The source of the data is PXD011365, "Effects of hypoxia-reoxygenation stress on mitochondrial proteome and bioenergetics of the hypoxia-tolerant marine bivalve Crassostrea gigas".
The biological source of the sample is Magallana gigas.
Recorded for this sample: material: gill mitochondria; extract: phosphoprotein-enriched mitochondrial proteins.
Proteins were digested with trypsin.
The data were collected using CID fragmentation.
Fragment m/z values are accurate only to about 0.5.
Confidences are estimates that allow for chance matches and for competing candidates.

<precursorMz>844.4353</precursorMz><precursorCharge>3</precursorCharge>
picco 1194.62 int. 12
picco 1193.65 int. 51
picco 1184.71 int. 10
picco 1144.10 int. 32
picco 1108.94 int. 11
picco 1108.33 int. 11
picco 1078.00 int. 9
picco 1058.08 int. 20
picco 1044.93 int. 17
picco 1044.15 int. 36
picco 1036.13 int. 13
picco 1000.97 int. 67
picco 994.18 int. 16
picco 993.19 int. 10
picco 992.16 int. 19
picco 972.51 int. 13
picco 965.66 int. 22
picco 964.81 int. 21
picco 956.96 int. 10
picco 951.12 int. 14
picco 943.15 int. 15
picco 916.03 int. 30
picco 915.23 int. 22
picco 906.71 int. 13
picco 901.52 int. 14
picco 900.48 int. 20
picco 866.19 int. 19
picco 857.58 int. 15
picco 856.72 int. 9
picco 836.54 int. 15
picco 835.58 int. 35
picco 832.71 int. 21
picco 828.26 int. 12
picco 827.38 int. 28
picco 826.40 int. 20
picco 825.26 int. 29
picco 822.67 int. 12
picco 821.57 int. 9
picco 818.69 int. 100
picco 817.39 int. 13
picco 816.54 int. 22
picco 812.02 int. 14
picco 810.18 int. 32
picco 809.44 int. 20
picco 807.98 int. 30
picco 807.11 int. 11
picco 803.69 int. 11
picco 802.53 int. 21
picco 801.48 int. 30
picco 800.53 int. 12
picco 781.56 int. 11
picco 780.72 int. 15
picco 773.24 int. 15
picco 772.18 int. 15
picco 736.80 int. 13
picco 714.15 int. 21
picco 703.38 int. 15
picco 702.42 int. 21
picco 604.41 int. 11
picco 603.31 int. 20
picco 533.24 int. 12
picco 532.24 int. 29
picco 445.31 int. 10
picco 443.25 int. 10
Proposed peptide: KGGTVSAGNASGVC[+57.0215]DGAAAVVVASGAAVK
How sure: 90%
Modifications: carbamidomethylation on C14; Chemical formula: C104H179N33O38S; Error: +1.2 ppm; Bond coverage: 7 of 28; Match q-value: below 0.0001; Precursor neutral mass: 2530.284 Da; Residues the ladder does not order: K1-V5, S6-A19, G25-K29
Peak labels: 443.25 b5, 445.31 y5, 532.24 y6, 533.24 y6 isotope, 603.31 y7, 702.42 y8, 801.48 y9, 816.54 b19++, 900.48 y10, 901.52 y10 isotope, 1000.97 b23++, 1044.15 b24++